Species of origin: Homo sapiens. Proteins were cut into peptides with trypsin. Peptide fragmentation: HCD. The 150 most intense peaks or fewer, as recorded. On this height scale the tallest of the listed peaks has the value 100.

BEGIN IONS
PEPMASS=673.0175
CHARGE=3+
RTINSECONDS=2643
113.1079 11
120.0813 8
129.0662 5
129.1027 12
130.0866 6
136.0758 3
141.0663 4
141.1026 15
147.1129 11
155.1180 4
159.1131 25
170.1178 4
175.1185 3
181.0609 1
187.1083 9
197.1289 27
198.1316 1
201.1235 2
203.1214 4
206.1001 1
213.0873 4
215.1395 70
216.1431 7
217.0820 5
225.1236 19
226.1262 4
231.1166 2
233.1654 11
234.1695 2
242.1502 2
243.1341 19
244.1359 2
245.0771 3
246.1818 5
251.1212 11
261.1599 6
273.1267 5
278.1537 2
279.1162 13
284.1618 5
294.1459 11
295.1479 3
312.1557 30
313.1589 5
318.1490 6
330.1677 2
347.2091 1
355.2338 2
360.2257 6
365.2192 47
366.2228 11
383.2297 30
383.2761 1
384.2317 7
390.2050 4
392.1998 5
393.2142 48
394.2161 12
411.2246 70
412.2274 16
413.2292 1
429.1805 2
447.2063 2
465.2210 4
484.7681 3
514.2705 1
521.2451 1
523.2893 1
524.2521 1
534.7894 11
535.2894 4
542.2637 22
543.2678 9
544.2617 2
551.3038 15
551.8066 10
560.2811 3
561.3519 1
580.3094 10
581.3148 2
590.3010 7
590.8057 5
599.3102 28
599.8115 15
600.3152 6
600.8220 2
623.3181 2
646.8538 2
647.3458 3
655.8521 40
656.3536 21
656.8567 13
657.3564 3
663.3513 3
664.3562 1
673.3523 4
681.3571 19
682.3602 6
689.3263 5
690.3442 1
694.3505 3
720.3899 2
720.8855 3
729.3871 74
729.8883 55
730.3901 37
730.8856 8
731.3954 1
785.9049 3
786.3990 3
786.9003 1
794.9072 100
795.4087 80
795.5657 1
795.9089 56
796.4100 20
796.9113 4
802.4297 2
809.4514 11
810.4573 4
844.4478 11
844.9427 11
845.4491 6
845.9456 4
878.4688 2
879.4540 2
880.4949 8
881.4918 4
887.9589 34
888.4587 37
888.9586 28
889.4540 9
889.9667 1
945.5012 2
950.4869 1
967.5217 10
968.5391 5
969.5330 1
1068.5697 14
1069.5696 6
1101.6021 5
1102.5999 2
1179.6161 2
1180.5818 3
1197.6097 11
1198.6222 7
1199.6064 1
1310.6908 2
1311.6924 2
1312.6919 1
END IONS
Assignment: ELSVMFIETSAKTGYNVK
Reliability: 0.99
Modified residues: none
Formula: C90H145N21O29S
Theoretical neutral mass: 2016.0238 Da
Matched intensity: 78%
From protein: Ras-related protein Rab-6B (RAB6B, Q9NRW1)
Interpreted peaks:
imm. F: 120.08
y_1-H2O: 129.10
y_1-NH3: 130.09
imm. Y: 136.08
y_1: 147.11
int. SV-CO: 159.11
int. SV: 187.11
int. LS: 201.12
int. VM-CO: 203.12
a_2: 215.14
a_2 13C: 216.14
b_2-H2O: 225.12
b_2-H2O 13C: 226.13
int. VM: 231.12
int. FI-CO: 233.17
int. FI-CO 13C: 234.17
b_2: 243.13
b_2 13C: 244.14
y_2: 246.18
int. MF-CO: 251.12
int. FI: 261.16
int. MF: 279.12
b_3-H2O: 312.16
b_3-H2O 13C: 313.16
int. SVM: 318.15
b_3: 330.17
y_3: 360.23
int. FIE: 390.21
int. MFI: 392.20
b_4-H2O: 411.22
b_4-H2O 13C: 412.23
b_4-H2O 13C2: 413.23
int. SVMF: 465.22
int. MFIE: 521.25
y_4: 523.29
y_10(2+): 534.79
y_10(2+) 13C: 535.29
b_5-H2O: 542.26
b_5-H2O 13C: 543.27
b_5: 560.28
y_5: 580.31
y_5 13C: 581.31
y_11-H2O(2+): 590.30
y_11-H2O(2+) 13C: 590.81
y_11(2+): 599.31
y_11(2+) 13C: 599.81
y_11(2+) 13C2: 600.32
y_11(2+) 13C3: 600.82
y_12-H2O(2+): 646.85
y_12(2+): 655.85
y_12(2+) 13C: 656.35
y_12(2+) 13C2: 656.86
y_12(2+) 13C3: 657.36
y_6-H2O: 663.35
y_6-H2O 13C: 664.36
y_6: 681.36
y_6 13C: 682.36
y_13(2+): 729.39
y_13(2+) 13C: 729.89
y_13(2+) 13C2: 730.39
y_13(2+) 13C3: 730.89
y_14-H2O(2+): 785.90
y_14(2+): 794.91
y_14(2+) 13C: 795.41
y_14(2+) 13C2: 795.91
y_14(2+) 13C3: 796.41
y_7: 809.45
y_7 13C: 810.46
y_15(2+): 844.45
y_15(2+) 13C: 844.94
y_15(2+) 13C2: 845.45
y_15(2+) 13C3: 845.95
y_8: 880.49
y_8 13C: 881.49
y_16(2+): 887.96
y_16(2+) 13C: 888.46
y_16(2+) 13C2: 888.96
y_16(2+) 13C3: 889.45
y_9-NH3: 950.49
y_9: 967.52
y_10: 1068.57
y_10 13C: 1069.57
y_11-NH3: 1180.58
y_11: 1197.61
y_11 13C: 1198.62
y_12: 1310.69
y_12 13C: 1311.69
y_12 13C2: 1312.69